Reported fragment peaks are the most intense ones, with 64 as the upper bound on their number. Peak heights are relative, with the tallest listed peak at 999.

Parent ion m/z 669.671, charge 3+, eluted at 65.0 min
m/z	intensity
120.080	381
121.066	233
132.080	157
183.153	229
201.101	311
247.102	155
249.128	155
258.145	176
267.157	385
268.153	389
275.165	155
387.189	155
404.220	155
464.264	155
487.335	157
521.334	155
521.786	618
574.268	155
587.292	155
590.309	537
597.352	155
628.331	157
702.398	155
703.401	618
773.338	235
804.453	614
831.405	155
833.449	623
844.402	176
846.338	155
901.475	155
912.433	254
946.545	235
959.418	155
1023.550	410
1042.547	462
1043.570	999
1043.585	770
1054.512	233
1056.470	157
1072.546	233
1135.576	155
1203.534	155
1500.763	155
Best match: LDMFEHVSLMTLDSLQK
How sure: strong, 90%
Mods: none; Explained intensity: 28%; Protein: Leukotriene-B4 omega-hydroxylase 3 (Cyp4f14, Q9EP75); Taxon: Mus musculus; Stretches of unproven order: L1-F4, E5-H6, L9-M10, D13-L15, Q16-K17
Fragment ions: y(2) = 275.165 | y(5) = 590.309 | y(6) = 703.401 | y(7) = 804.453 | y(10) = 1135.576 | y(13) = 1500.763 | b(6) = 773.338 | b(8) = 959.418 | b(10) = 1203.534 | y(2)-17 = 258.145 | b(9)-18 = 1054.512 | imm F = 120.080

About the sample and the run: Organism of origin: Mus musculus. Protease for the digest: trypsin. MS used: TripleTOF 5600.